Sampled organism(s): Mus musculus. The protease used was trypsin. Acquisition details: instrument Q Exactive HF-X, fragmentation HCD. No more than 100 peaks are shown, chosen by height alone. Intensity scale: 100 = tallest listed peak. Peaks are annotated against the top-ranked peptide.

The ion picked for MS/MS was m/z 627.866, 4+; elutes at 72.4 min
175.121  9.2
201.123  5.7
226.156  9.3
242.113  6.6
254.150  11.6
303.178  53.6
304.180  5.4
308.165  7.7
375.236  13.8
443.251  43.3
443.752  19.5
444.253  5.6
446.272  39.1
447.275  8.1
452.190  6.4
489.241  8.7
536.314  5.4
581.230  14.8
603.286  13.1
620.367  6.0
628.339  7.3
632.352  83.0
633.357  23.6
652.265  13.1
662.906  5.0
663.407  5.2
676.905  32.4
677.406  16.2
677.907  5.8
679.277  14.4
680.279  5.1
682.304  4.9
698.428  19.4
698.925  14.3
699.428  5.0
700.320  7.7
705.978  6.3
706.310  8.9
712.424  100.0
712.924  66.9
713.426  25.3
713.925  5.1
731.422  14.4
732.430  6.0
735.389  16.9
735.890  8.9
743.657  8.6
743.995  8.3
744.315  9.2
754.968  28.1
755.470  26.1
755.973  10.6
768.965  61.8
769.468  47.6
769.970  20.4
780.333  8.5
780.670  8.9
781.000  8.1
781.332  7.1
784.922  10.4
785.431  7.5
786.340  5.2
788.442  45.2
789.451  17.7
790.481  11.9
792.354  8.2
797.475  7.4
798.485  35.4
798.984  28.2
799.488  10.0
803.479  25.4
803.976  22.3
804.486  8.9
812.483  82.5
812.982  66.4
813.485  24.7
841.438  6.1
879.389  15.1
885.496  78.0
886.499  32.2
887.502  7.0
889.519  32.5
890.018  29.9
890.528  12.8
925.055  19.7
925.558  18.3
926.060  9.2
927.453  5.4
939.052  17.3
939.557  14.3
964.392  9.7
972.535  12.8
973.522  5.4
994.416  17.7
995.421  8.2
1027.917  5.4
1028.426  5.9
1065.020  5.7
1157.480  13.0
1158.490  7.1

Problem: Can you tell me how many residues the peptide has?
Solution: Its length is 24 residues.

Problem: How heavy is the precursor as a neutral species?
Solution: The expression (m/z − 1.00728) × 4 evaluates to 2507.435 Da.

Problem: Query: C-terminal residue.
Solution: R, arginine.

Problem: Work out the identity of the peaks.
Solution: y1 +R at 175.121; y3 +SL at 375.236; y4 +A at 446.272; y5 +W at 632.352; y6 +V at 731.422; y7 +G at 788.442; y8 +P at 885.496; y8++ at 443.251; y9 +S at 972.535; b10++ at 536.314; b12++ +PA at 620.367; b13++ +L at 676.905; b14++ +A at 712.424; b15++ +L at 768.965; b16++ +S at 812.483; b18++ +PG at 889.519; b19++ +V at 939.052; y5-NH3++ at 308.165; b16-H2O++ at 803.479; int(TV) at 201.123; int(SPG) at 242.113; int(PGV) at 254.150; y8++ M+1 at 443.752; y8++ M+2 at 444.253; y4 M+1 at 447.275; y5 M+1 at 633.357; b13++ M+1 at 677.406; b13++ M+2 at 677.907; b14++ M+1 at 712.924; b14++ M+2 at 713.426; b14++ M+3 at 713.925; y6 M+1 at 732.430; b15++ M+1 at 769.468; b15++ M+2 at 769.970; y7 M+1 at 789.451; b16-H2O++ M+1 at 803.976; b16++ M+1 at 812.982; b16++ M+2 at 813.485; y8 M+1 at 886.499; y8 M+2 at 887.502; b18++ M+1 at 890.018; b19++ M+1 at 939.557

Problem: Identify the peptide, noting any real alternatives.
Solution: LRGSSTLTVRPALALSPGVWASLR
P(correct): 0.99
Competing matches: none close

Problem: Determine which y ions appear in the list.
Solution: y1, y3, y4, y5, y6, y7, y8 and y9.

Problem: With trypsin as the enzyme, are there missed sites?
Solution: The missed-cleavage count is 1, with no cut after R2.

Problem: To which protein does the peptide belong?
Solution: Isoform 2 of Myotubularin-related protein 13 (Sbf2, E9PXF8-2), residues 1246 to 1269.

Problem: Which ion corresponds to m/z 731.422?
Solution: Peak m/z 731.422 -> y6: the last 6 residues (VWASLR), charge 1+.